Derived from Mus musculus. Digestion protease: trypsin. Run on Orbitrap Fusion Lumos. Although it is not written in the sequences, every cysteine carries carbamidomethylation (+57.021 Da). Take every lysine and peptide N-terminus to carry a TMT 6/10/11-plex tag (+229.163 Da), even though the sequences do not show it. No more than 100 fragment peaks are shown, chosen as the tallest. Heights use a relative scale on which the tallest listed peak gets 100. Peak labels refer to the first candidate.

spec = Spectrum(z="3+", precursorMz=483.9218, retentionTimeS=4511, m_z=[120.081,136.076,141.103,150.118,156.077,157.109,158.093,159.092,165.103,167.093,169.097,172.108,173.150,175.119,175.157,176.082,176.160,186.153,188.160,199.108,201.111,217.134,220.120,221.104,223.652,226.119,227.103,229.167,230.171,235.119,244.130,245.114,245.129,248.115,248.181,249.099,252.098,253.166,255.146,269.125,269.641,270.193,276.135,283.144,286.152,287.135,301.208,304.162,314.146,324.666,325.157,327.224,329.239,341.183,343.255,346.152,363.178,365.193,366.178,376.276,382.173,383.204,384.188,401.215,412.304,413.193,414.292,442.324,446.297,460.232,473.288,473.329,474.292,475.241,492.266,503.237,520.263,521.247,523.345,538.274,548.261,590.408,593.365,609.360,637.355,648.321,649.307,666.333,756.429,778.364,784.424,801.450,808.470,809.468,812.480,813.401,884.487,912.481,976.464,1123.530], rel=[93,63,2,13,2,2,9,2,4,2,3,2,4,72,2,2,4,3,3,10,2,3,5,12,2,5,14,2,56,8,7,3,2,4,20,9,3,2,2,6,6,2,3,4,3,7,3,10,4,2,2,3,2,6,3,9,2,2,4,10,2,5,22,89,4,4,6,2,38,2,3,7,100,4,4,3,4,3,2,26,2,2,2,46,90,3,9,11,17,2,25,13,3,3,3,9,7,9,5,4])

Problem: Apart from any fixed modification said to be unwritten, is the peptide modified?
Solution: Nope.

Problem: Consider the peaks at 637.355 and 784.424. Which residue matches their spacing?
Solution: The match is phenylalanine (F): gap 147.069, residue mass 147.068.

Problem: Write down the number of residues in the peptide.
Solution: It contains 9 residues.

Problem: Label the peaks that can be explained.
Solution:
  474.292 b(2)
  120.081 imm(F)
  637.355 b(3)
  401.215 y(3)
  175.119 y(1)
  136.076 imm(Y)
  230.171 whole tag
  609.360 a(3)
  446.297 a(2)
  538.274 y(4)
  784.424 b(4)
  384.188 y(3)-NH3
  756.429 a(4)
  227.103 internal-PE
  666.333 y(5)
  304.162 y(2)
  199.108 internal-PE-CO
  649.307 y(5)-NH3
  912.481 b(5)
  158.093 y(1)-NH3
  813.401 y(6)
  235.119 internal-HP
  287.135 y(2)-NH3
  884.487 a(5)
  269.641 y(4)++
  383.204 y(3)-H2O
  976.464 y(7)
  520.263 y(4)-H2O
  1123.530 y(8)
  413.193 internal-FQH
  327.224 b(1)
  521.247 y(4)-NH3
  276.135 internal-FQ
  286.152 y(2)-H2O
  648.321 y(5)-H2O
  363.178 internal-QHP
  157.109 y(1)-H2O
  325.157 y(5)-NH3++
  324.666 y(5)-H2O++
  201.111 y(3)++

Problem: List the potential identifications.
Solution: PFYFQHPER
Assignment confidence: 99%

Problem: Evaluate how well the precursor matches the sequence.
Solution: The calculated m/z comes out at 483.9207, for an error of +2.2 ppm.

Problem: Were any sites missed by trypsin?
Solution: There are none.

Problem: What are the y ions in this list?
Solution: y1, y2, y3, y4, y5, y6, y7 and y8.

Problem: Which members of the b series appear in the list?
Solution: b1, b2, b3, b4 and b5.